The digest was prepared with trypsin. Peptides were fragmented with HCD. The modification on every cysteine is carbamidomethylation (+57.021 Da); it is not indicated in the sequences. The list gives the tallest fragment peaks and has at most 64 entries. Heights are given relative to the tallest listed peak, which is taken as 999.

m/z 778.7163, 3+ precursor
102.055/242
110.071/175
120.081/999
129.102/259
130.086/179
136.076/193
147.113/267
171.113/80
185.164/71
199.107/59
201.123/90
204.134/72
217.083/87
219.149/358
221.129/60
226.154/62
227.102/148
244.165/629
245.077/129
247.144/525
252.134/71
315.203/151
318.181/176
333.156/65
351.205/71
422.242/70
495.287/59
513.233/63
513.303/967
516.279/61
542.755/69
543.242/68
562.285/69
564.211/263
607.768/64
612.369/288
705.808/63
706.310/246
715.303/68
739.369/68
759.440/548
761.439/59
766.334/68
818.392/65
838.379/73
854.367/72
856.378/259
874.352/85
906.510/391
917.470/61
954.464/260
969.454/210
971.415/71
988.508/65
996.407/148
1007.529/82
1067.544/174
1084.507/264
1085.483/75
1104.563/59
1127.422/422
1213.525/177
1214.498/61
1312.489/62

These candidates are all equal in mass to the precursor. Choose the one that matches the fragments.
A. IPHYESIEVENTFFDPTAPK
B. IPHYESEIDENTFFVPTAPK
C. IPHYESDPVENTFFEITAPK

B. Counting the matched b and y ions gives 5 for A, 12 for B and 3 for C.

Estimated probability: 0.99
Annotation:
y1 +K 147.113
y2 +P 244.165
y3 +A 315.203
y5 +PT 513.303
y6 +V 612.369
y7 +F 759.440
y8 +F 906.510
b7 856.378
b8 +I 969.454
b9 +D 1084.507
b9^2 542.755
b10 +E 1213.525
y1-H2O 129.102
y1-NH3 130.086
y2-H2O 226.154
y5-H2O 495.287
y10-NH3 1104.563
b7-H2O 838.379
b12-H2O^2 705.808
b12-NH3^2 706.310
int(PT-CO) 171.113
int(PT) 199.107
int(ES) 217.083
int(FV-CO) 219.149
int(DE) 245.077
int(FV) 247.144
Imm-E 102.055
Imm-H 110.071
Imm-F 120.081
Imm-Y 136.076